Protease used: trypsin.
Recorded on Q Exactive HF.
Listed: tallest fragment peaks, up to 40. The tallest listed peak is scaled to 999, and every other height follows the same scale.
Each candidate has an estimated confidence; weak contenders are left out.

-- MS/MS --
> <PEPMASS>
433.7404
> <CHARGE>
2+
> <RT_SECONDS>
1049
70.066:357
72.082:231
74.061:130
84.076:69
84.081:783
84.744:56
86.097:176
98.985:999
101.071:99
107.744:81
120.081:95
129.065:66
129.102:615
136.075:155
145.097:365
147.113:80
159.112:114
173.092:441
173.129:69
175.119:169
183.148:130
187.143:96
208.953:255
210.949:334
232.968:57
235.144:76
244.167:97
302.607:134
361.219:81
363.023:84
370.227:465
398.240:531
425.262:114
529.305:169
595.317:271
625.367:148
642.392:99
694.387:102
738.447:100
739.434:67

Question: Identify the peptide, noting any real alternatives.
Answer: TAVYAVSR
Match confidence: 0.95

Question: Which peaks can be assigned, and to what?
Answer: 72.082 imm(V) | 74.061 a1 | 136.075 imm(Y) | 145.097 a2 | 173.092 b2 | 175.119 y1 | 244.167 a3 | 361.219 y3 | 595.317 y5 | 694.387 y6

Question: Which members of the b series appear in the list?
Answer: b2.